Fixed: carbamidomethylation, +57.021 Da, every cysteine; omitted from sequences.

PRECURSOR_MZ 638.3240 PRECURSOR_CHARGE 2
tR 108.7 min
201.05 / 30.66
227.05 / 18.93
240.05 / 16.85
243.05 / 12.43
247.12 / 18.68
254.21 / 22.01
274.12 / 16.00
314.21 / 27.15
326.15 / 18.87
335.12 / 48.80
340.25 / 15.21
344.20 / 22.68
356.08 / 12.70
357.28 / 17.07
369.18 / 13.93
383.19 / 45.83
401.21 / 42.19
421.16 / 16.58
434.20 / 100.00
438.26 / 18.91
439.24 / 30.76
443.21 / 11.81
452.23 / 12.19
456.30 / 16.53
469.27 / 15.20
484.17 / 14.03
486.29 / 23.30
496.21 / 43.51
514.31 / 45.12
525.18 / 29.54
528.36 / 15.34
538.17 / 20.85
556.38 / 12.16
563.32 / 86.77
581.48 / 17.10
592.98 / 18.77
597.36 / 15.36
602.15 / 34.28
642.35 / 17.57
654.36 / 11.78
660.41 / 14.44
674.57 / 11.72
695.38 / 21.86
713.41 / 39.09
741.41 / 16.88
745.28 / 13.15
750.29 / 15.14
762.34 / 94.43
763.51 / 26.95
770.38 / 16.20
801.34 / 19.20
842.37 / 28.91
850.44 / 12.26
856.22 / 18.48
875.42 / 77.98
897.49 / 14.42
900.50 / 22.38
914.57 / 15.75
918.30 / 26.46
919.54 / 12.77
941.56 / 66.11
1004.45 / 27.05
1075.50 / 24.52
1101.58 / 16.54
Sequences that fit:
  SLAELQAEVCR | secure
Elemental formula: C52H90N16O19S | Precursor mass error: +3.6 ppm | Explained intensity: 57% | Backbone bonds with an ion: 9 of 10 | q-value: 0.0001 | Measured neutral mass: 1274.633 Da
Peak annotations: y2 (335.12), y3 (434.20), y4 (563.32), y6 (762.34), y7 (875.42), y7 2+ (438.26), y8 (1004.45), y9 (1075.50), b2 (201.05), b4 (401.21), b5 (514.31), b6 (642.35), b7 (713.41), b8 (842.37), b9 (941.56), b10 (1101.58), y6-NH3 (745.28), b3-H2O (254.21), b4-H2O (383.19), b5-H2O (496.21), b7-H2O (695.38), a5 (486.29), y6 isotope (763.51)

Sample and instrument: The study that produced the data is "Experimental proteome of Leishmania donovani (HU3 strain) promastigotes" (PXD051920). The sample was sourced from Leishmania donovani. Sample details: strain: HU3; material: promastigote cells; time: mid-logarithmic growth phase; medium: RPMI with 10% fetal bovine serum and hemin. Peptides were generated by digestion with trypsin. Instrument for these spectra: LTQ Orbitrap Velos. Fragment masses are of low resolution, good to about 0.5 m/z.